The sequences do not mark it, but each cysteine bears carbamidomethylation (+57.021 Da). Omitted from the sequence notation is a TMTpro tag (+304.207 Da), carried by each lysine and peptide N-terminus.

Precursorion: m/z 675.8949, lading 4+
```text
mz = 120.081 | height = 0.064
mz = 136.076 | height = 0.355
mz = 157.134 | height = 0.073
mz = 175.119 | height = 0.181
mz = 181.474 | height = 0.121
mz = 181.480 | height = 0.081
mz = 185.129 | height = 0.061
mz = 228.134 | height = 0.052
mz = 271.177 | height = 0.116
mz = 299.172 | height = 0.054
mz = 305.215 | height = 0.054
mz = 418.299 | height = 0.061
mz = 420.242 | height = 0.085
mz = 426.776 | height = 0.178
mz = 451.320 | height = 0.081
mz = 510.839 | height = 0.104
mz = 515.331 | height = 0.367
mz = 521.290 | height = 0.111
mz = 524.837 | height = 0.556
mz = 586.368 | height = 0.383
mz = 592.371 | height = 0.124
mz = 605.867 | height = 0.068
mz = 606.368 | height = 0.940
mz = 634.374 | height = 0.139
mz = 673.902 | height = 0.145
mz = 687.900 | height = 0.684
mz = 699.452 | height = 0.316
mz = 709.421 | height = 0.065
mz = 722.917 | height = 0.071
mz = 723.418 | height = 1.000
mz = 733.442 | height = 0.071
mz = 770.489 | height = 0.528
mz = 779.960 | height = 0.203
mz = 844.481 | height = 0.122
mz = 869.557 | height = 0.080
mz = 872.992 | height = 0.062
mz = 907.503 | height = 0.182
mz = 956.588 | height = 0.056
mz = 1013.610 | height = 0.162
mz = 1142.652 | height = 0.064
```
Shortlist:
1. DKPVYYALEGSVAIAGAVIR [99%]
Elemental formula: C112[13C]14H204N26[15N]4O34
Calculated mass: 2699.5507 Da
Explained intensity: 84%
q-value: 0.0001
Neutral mass: 2699.550 Da
Order not fixed by the main ion series: P3-V4, G16-I19
Annotated peaks: 136.076 is imm Y | 157.134 is int. AL-CO | 175.119 is y1 | 185.129 is int. AL | 228.134 is int. GAV | 271.177 is y2-NH3 | 299.172 is int. AGAV | 305.215 is cleaved tag | 420.242 is b1 | 426.776 is b2^2 | 515.331 is y5 | 524.837 is b4^2 | 586.368 is y6 | 606.368 is b5^2 | 687.900 is b6^2 | 699.452 is y7 | 723.418 is b7^2 | 770.489 is y8 | 779.960 is b8^2 | 844.481 is b9^2 | 869.557 is y9 | 872.992 is b10^2 | 907.503 is b11-H2O^2 | 956.588 is y10 | 1013.610 is y11 | 1142.652 is y12

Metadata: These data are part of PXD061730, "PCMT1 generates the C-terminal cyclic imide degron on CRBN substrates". The study covers Homo sapiens and Mus musculus. Recorded for this sample: run type: fraction series; material: hippocampus; tmt channels: wild type and Crbn knockout mice (4 each); fraction: 7. Cleavage enzyme: trypsin. Spectra were recorded on Orbitrap Eclipse using HCD fragmentation.